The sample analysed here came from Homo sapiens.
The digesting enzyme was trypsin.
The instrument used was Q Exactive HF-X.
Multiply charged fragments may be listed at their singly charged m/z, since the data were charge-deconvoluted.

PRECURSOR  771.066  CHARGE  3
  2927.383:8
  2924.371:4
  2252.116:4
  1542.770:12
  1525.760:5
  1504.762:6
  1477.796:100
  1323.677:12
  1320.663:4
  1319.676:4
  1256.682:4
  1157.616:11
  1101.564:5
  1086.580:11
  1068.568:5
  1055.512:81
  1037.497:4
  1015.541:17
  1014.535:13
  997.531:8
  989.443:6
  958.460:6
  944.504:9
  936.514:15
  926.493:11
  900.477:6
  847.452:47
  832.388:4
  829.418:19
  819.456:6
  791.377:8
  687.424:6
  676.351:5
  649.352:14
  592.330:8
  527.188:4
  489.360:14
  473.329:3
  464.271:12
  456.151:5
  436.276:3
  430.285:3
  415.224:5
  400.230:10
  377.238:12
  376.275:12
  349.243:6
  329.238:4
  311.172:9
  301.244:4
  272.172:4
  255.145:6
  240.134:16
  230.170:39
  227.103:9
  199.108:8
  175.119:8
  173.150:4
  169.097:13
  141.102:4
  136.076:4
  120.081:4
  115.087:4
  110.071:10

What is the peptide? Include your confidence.
#1 [TMT6plex]-FSQGPTPAAAVPEGTAAEGAPR | 0.99

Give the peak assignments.
120.081 imm. F, 141.102 internal PA-CO, 169.097 internal PA, 175.119 y1, 199.108 internal PT, 227.103 internal PE, 230.170 cleaved tag, 240.134 internal PAA, 255.145 y2-NH3, 272.172 y2, 311.172 internal PAAA, 349.243 a1, 377.238 b1, 400.230 y4, 436.276 a2, 464.271 b2, 592.330 b3, 649.352 b4, 819.456 a6, 829.418 y9, 847.452 b6, 926.493 b7-H2O, 944.504 b7, 958.460 y10, 997.531 b8-H2O, 1015.541 b8, 1037.497 y11-H2O, 1055.512 y11, 1068.568 b9-H2O, 1086.580 b9, 1157.616 b10, 1256.682 b11

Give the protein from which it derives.
tRNA-dihydrouridine(47) synthase [NAD(P)(+)]-like (DUS3L, Q96G46), residues 235 to 256.

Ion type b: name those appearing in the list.
b1, b2, b3, b4, b6, b7, b8, b9, b10 and b11.

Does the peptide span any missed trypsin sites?
None.

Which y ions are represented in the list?
y1, y2, y4, y9, y10 and y11.